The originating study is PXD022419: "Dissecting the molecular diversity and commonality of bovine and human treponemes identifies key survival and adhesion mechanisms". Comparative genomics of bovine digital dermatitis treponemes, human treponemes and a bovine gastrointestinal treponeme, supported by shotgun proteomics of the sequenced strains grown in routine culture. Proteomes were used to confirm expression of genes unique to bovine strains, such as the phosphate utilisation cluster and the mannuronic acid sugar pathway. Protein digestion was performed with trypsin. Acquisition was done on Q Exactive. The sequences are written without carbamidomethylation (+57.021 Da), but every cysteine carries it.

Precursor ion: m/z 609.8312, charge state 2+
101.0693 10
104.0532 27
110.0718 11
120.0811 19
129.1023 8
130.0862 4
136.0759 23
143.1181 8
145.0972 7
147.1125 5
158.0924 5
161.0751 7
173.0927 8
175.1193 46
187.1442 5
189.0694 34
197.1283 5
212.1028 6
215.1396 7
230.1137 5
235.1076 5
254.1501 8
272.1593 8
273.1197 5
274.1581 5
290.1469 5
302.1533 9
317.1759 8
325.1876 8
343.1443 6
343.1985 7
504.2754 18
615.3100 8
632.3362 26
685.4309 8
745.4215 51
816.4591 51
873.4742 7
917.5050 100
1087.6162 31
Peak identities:
ion	m/z
y1	175.1193
y2	290.1469
y4	504.2754
y5	632.3362
y6	745.4215
y7	816.4591
y8	917.5050
y10	1087.6162
b2	189.0694
b3	302.1533
y1-NH3	158.0924
y2-NH3	273.1197
y5-NH3	615.3100
a2	161.0751
a3	274.1581
TA-CO internal	145.0972
TA internal	173.0927
IT-CO internal	187.1442
IT-H2O internal	197.1283
QT-H2O internal	212.1028
IT internal	215.1396
QT internal	230.1137
GIT-H2O internal	254.1501
GIT internal	272.1593
LQT-H2O internal	325.1876
LQT internal	343.1985
immonium M	104.0532
Shortlist:
  MGITALQTLDR	99%
Theoretical neutral mass: 1217.6438 Da | Error: +3.3 ppm | Share of listed intensity explained: 80% | Cleavages seen: 9 of 10 | Protein match: Transcription elongation factor GreA (greA, S5ZYJ4) | Residues: 335-345 | Residues whose order the peaks leave open: T8-L9